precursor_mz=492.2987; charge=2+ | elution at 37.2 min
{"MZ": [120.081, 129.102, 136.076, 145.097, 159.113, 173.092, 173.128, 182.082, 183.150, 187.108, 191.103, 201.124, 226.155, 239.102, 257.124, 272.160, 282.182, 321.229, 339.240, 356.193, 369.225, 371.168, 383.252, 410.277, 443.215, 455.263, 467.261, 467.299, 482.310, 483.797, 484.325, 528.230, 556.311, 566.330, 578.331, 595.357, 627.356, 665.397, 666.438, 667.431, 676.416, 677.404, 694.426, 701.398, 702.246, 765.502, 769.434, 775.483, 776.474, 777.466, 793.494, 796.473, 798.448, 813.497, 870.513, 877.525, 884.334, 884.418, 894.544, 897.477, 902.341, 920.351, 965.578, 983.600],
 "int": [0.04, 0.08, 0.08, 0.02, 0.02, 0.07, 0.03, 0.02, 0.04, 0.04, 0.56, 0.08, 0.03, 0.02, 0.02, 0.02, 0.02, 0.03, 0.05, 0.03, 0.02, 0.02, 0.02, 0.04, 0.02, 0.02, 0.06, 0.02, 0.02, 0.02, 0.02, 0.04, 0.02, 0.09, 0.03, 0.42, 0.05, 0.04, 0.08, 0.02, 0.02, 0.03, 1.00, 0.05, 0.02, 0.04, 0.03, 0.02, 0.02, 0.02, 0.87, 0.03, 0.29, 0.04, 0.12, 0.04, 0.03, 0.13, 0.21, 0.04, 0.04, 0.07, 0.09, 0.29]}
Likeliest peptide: KPIAGQVVTA
Reliability: near certain, 99%
Modifications: none | Chemical formula: C44H78N12O13 | Calculated monoisotopic mass: 982.5811 Da | Matched intensity: 65% | Bond coverage: 8 of 9 | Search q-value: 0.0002 | Measured neutral mass: 982.583 Da | Residues whose order the peaks leave open: K1-P2
Fragment assignments:
| m/z | ion |
|---|---|
| 173.092 | y2-H2O |
| 173.128 | internal VT-CO |
| 191.103 | y2 |
| 201.124 | internal VT |
| 226.155 | b2 |
| 257.124 | internal AGQ |
| 272.160 | y3-H2O |
| 282.182 | internal PIA |
| 321.229 | b3-H2O |
| 339.240 | b3 |
| 356.193 | internal AGQV |
| 410.277 | b4 |
| 467.261 | internal PIAGQ |
| 467.299 | b5 |
| 556.311 | y6-H2O |
| 566.330 | internal PIAGQV |
| 578.331 | b6-NH3 |
| 595.357 | b6 |
| 676.416 | b7-H2O |
| 677.404 | b7-NH3 |
| 694.426 | b7 |
| 765.502 | a8 |
| 775.483 | b8-H2O |
| 776.474 | b8-NH3 |
| 793.494 | b8 |
| 894.544 | b9 |

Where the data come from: The sample derives from Homo sapiens. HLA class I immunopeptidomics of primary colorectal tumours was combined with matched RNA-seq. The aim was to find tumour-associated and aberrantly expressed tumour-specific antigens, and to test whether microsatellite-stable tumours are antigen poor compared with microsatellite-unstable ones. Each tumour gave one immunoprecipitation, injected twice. No protease was used to prepare these peptides. Run on Orbitrap Ascend.